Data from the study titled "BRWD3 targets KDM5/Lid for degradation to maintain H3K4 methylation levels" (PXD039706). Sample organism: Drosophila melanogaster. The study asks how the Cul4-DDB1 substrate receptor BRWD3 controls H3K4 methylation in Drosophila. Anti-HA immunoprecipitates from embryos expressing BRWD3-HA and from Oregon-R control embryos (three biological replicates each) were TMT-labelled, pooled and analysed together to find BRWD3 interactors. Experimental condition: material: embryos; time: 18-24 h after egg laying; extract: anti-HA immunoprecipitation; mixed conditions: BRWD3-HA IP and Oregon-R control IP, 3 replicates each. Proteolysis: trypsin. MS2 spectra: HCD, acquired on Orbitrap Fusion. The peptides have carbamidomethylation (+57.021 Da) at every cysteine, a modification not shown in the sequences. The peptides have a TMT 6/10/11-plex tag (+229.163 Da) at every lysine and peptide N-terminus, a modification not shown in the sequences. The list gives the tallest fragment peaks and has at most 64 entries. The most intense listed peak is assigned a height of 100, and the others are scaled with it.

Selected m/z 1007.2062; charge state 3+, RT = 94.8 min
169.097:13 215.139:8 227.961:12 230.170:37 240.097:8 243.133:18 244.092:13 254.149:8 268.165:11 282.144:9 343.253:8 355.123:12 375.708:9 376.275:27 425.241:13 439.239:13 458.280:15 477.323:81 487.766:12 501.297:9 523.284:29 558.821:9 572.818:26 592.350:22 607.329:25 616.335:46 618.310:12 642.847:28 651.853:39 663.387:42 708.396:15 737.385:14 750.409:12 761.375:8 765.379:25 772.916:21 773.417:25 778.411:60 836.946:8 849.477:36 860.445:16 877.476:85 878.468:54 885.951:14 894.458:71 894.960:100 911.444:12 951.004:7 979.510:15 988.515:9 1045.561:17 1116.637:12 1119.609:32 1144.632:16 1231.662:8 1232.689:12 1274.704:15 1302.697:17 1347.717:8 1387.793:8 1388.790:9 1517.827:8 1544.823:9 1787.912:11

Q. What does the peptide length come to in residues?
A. A total of 23 residues.

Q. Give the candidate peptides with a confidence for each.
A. RDNYVPAVSALEQDIIEVDADTK (prob. 98%)

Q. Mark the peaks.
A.
| m/z | ion |
|---|---|
| 169.097 | internal PA |
| 215.139 | internal LE-CO |
| 230.170 | tag ion |
| 243.133 | internal LE |
| 244.092 | internal QD |
| 268.165 | internal VPA |
| 376.275 | y1 |
| 439.239 | b5(2+) |
| 477.323 | y2 |
| 487.766 | b6(2+) |
| 501.297 | b2 |
| 523.284 | b7(2+) |
| 572.818 | b8(2+) |
| 592.350 | y3 |
| 607.329 | b9-H2O(2+) |
| 616.335 | b9(2+) |
| 642.847 | b10-H2O(2+) |
| 651.853 | b10(2+) |
| 663.387 | y4 |
| 708.396 | b11(2+) |
| 761.375 | b4-NH3 |
| 772.916 | b12(2+) |
| 773.417 | b12(2+) isotope |
| 836.946 | b13(2+) |
| 849.477 | a5 |
| 860.445 | b5-NH3 |
| 877.476 | b5 |
| 885.951 | b14-NH3(2+) |
| 894.458 | b14(2+) |
| 894.960 | b14(2+) isotope |
| 951.004 | b15(2+) |
| 979.510 | y16-NH3(2+) |
| 988.515 | y7-H2O |
| 1045.561 | b7 |
| 1116.637 | a8 |
| 1119.609 | y8 |
| 1144.632 | b8 |
| 1231.662 | b9 |
| 1232.689 | y9 |
| 1274.704 | a10 |
| 1302.697 | b10 |
| 1347.717 | y10 |
| 1544.823 | b12 |
| 1787.912 | b14 |

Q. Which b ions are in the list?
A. b2, b5, b6, b7, b8, b9, b10, b11, b12, b13, b14 and b15.